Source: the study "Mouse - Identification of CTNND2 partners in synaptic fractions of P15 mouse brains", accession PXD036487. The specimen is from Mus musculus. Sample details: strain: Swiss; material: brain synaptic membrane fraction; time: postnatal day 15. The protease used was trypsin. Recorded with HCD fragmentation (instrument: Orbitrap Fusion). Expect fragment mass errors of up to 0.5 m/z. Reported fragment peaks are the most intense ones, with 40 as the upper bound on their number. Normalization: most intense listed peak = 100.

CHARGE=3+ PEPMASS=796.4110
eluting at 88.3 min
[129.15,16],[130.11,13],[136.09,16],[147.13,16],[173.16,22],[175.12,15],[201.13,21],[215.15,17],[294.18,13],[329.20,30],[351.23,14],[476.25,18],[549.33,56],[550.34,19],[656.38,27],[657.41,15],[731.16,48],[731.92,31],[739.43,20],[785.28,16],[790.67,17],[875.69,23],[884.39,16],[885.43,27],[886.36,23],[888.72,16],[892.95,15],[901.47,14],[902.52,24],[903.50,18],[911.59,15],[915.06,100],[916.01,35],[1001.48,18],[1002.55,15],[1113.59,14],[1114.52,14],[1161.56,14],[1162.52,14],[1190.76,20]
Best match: KEDVGTVVGIDLGTTYSCVGVFK
Confidence in the match: highly likely, 90%
Also possible: none found
PTMs: none
Formula: C106H171N25O35S
Monoisotopic mass: 2386.2090 Da
Mass error: +0.9 ppm
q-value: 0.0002
From protein: Endoplasmic reticulum chaperone BiP (Hspa5, P20029)
Residues: 25-47
Order taken from the database: K1-G9, I10-D11, G13-T15, S17-C18, V19-V21
Matched peaks:
- 549.33: y5
- 885.43: b9
- 902.52: y8
- 739.43: y7
- 550.34: y5 iso1
- 790.67: precursor-H2O^3
- 129.15: y1-H2O
- 136.09: imm. Y
- 147.13: y1
- 884.39: y8-H2O
- 1113.59: b11
- 1161.56: y11
- 294.18: y2